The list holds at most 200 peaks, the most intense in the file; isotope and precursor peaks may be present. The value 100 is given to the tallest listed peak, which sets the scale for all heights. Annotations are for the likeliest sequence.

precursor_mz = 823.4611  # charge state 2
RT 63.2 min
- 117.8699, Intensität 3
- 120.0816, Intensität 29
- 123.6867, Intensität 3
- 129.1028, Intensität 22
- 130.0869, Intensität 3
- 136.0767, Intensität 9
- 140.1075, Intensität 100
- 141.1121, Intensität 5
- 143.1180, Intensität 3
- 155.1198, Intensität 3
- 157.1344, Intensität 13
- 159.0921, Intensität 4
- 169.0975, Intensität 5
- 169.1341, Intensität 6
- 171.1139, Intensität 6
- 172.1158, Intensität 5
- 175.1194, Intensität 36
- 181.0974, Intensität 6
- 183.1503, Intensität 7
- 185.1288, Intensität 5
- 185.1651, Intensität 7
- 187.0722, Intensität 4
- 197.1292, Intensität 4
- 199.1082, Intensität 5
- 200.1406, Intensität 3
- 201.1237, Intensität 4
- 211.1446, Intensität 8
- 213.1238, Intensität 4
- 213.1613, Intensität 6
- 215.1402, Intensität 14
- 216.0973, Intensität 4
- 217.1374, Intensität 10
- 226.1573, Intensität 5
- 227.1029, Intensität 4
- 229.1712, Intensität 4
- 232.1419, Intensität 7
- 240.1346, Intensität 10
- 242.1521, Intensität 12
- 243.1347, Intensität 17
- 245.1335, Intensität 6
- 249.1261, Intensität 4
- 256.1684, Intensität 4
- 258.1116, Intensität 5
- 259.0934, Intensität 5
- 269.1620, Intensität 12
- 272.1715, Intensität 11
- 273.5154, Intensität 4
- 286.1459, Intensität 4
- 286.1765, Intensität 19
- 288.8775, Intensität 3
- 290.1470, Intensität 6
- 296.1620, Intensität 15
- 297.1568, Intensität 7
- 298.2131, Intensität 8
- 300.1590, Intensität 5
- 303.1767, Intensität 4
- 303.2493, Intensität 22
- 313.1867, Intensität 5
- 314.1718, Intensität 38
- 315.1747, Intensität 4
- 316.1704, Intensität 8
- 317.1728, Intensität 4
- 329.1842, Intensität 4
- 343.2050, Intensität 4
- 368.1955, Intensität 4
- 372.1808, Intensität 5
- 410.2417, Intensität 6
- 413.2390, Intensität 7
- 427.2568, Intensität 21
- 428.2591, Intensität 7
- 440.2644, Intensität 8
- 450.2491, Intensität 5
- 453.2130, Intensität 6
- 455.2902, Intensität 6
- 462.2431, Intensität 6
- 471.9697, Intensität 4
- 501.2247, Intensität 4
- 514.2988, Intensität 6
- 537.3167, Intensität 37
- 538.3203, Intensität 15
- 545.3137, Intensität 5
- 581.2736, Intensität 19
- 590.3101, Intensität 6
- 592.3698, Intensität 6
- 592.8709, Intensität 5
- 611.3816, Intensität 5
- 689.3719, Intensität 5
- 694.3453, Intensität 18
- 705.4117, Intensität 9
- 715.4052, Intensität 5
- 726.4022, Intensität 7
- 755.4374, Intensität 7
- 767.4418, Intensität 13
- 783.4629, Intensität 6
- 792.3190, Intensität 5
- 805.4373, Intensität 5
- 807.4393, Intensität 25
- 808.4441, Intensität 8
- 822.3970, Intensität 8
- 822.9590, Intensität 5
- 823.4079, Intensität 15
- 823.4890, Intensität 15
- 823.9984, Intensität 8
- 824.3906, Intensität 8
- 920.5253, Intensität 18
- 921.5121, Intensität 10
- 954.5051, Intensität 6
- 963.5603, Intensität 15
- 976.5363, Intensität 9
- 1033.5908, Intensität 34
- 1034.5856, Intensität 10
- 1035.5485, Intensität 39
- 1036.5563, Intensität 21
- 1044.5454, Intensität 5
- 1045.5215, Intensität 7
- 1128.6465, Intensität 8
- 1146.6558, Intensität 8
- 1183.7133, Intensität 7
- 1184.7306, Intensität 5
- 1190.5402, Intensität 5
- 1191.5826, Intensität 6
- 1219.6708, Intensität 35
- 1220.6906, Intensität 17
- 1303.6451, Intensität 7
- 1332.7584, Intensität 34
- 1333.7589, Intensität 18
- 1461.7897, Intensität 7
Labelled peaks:
175.1194,y1
290.1470,y2
453.2130,y3
581.2736,y4
694.3453,y5
807.4393,y6
920.5253,y7
1035.5485,y8
1219.6708,y9
1332.7584,y10
1461.7897,y11
314.1718,b2
427.2568,b3
611.3816,b4
726.4022,b5
296.1620,b2-H2O
157.1344,a1
286.1765,a2
413.2390,int. IK(+56.03)D
455.2902,int. DILI
136.0767,imm. Y
315.1747,b2 isotope
428.2591,b3 isotope
808.4441,y6 isotope
1036.5563,y8 isotope
1333.7589,y10 isotope
Proposed peptides:
* K(+56.03)EIK(+56.03)DILIQYDR (confidence 85%)
* (+56.03)-KEIK(+56.03)DILIQYDR (confidence 5%)
These differ only in where the modification sits.
Modified residues: propionylation on K1 and propionylation on K4 | Error: -0.6 ppm | Intensity explained: 34% | Bond coverage: 11 of 11 | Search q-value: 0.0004 | From protein: Small ribosomal subunit protein uS9 (RPS16, P62249) | Taxon: Homo sapiens | Measured neutral mass: 1644.908 Da | Stretches of unproven order: none

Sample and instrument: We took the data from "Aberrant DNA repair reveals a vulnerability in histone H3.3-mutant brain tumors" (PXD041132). Species of origin: Homo sapiens. Experimental condition: strain: U2OS; material: cells (histone gel bands from total extract). Peptides were produced with trypsin as the protease. The mass spectrometer used was Q Exactive HF, with HCD as the fragmentation method.